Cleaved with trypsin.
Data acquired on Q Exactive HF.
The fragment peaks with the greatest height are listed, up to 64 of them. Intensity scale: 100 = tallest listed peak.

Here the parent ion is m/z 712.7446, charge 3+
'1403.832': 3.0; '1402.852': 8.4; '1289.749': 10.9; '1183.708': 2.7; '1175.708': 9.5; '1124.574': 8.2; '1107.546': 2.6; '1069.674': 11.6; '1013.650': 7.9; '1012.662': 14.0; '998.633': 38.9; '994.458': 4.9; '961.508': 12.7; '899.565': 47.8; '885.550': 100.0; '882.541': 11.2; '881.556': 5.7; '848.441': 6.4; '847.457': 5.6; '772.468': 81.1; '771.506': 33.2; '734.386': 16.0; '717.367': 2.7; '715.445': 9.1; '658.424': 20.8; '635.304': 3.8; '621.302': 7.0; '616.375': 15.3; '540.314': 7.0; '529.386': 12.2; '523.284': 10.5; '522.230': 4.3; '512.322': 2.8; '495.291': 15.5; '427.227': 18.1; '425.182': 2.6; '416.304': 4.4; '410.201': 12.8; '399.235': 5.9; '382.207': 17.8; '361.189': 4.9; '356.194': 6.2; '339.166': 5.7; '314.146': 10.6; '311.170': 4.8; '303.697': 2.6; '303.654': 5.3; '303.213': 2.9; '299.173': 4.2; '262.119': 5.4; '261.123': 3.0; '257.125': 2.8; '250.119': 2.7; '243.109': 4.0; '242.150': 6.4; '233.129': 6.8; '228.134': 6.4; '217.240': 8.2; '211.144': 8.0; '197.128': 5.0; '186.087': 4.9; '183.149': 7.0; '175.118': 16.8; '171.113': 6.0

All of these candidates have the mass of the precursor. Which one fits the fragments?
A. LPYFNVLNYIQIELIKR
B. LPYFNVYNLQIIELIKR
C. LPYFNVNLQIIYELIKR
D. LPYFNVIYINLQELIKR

(A)
Matched b and y ions: 16 for A, 11 for B, 11 for C and 11 for D.

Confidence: 99%
Marked peaks:
y7: 899.565
y6: 771.506
y5: 658.424
y1: 175.118
b6: 734.386
y8: 1012.662
b8: 961.508
y4: 529.386
y7-NH3: 882.541
y10: 1289.749
y9: 1175.708
y11: 1402.852
b9: 1124.574
b2: 211.144
a2: 183.149
internal PYFNV: 621.302
b3-H2O: 356.194
y7-H2O: 881.556
b7: 847.457
internal FNV: 361.189
y3: 416.304
internal PYFN: 522.230
y2: 303.213
b6-NH3: 717.367
internal YFN: 425.182
b9-NH3: 1107.546
Probably mixed in: LGANAILGVSIAVAR [z=2] - b2 171.113, b3 242.150, b5 427.227, b6 540.314, y6 616.375, y7 715.445, y8 772.468, y9 885.550, y10 998.633, y11 1069.674, y12 1183.708